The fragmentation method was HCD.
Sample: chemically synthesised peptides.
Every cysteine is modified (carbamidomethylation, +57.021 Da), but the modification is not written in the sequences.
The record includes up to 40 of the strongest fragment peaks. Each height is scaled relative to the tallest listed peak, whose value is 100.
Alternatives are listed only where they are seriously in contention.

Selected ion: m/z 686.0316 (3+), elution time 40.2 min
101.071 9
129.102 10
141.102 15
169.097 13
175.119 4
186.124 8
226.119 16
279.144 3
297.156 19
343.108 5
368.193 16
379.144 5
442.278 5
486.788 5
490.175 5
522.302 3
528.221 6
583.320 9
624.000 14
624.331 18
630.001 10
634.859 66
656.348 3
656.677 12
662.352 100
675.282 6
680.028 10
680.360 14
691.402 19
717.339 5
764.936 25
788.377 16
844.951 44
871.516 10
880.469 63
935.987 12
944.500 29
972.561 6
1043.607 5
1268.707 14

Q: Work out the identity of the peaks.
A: 175.119 (y1+); 442.278 (y4+); 871.516 (y8+); 972.561 (y9+); 486.788 (y9++); 1043.607 (y10+); 522.302 (y10++); 1268.707 (y12+); 634.859 (y12++); 691.402 (y13++); 764.936 (y14++); 844.951 (y15++); 880.469 (y16++); 944.500 (y17++); 630.001 (y17+++); 662.352 (y18+++); 169.097 (b2+); 297.156 (b3+); 368.193 (b4+); 528.221 (b5+); 788.377 (b7+); 935.987 (y17-NH3++); 279.144 (b3-H2O+); 141.102 (a2+); 680.028 (prec-H2O+++); 680.360 (prec-NH3+++); 186.124 (internal-GK); 226.119 (internal-PQ); 379.144 (internal-ACF); 583.320 (internal-PQATGK); 717.339 (internal-PQACFL); 101.071 (imm Q)

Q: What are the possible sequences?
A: APQACFLPQATGKPFPGIR
Est. probability: 0.99
Competing matches: none in contention